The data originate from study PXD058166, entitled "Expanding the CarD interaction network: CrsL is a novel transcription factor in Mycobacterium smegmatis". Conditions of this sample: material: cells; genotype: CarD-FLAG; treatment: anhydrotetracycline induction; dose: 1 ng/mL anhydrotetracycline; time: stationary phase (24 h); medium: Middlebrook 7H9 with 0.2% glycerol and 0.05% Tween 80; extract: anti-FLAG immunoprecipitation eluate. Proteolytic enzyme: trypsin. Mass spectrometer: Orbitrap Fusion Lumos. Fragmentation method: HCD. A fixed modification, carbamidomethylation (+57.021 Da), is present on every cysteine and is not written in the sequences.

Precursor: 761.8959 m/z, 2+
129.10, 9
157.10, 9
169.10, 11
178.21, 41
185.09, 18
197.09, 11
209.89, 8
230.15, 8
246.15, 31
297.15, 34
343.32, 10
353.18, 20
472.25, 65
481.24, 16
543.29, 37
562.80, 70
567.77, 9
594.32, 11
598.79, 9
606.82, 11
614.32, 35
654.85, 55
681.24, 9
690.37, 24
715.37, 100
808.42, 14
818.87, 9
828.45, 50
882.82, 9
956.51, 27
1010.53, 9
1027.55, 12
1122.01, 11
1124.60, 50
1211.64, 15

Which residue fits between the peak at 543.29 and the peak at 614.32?
Here the gap is 71.03, a match for alanine (A) with its residue mass of 71.04.

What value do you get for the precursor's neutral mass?
In daltons, 1521.777, from (m/z − 1.00728) × 2.

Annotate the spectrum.
| m/z | ion |
|---|---|
| 157.10 | internal PS-CO |
| 169.10 | internal AP |
| 185.09 | internal PS |
| 197.09 | b2-H2O+ |
| 246.15 | y2+ |
| 297.15 | internal PAQ |
| 353.18 | internal APSP |
| 472.25 | y4+ |
| 481.24 | internal PSPAQ |
| 543.29 | y5+ |
| 562.80 | y11++ |
| 594.32 | internal PSPAQI |
| 614.32 | y6+ |
| 654.85 | y13++ |
| 690.37 | y14++ |
| 715.37 | y7+ |
| 808.42 | b8+ |
| 828.45 | y8+ |
| 956.51 | y9+ |
| 1010.53 | y10-NH3+ |
| 1027.55 | y10+ |
| 1124.60 | y11+ |
| 1211.64 | y12+ |

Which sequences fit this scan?
- [+42.0106]-TAPSPAQITAAPEAR, probability 99%